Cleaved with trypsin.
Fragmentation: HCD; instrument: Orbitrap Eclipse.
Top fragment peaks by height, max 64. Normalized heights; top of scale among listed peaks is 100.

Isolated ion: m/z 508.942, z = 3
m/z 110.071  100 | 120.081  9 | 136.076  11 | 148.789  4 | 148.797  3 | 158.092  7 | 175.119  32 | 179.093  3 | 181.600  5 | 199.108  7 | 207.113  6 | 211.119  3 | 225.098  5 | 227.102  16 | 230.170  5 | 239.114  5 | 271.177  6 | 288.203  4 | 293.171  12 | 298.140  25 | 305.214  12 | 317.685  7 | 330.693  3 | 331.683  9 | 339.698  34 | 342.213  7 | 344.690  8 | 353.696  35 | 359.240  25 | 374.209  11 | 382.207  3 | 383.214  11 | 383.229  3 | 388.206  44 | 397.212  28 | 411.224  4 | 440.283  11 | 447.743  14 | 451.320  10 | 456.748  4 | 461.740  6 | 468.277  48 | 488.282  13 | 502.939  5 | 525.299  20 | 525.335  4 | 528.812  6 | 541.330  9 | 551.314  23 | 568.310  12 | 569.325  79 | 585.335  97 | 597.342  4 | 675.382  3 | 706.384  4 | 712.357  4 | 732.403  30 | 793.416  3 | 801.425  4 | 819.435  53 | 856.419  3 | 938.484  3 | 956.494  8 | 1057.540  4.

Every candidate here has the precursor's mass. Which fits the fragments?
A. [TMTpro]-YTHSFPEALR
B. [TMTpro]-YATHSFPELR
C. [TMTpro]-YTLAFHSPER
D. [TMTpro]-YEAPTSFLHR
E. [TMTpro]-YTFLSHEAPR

Option A.

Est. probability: 99%
Fragment matches: y(1) at 175.119, y(2) at 288.203, y(3) at 359.240, y(4) at 488.282, y(5) at 585.335, y(5)^2 at 293.171, y(6) at 732.403, y(7) at 819.435, y(8) at 956.494, y(9) at 1057.540, b(1) at 468.277, b(2) at 569.325, b(3) at 706.384, b(3)^2 at 353.696, b(4) at 793.416, b(4)^2 at 397.212, y(1)-NH3 at 158.092, y(2)-NH3 at 271.177, y(3)-NH3 at 342.213, y(5)-NH3 at 568.310, y(7)-H2O at 801.425, y(8)-H2O at 938.484, b(2)-H2O at 551.314, b(3)-H2O^2 at 344.690, b(4)-H2O^2 at 388.206, b(5)-H2O^2 at 461.740, a(1) at 440.283, a(2) at 541.330, prec-H2O^3 at 502.939, int. PE-CO at 199.108, int. TH-CO at 211.119, int. HS at 225.098, int. PE at 227.102, int. TH at 239.114, int. PEA at 298.140, int. PEAL at 411.224, immonium H at 110.071, immonium F at 120.081, immonium Y at 136.076, whole tag at 305.214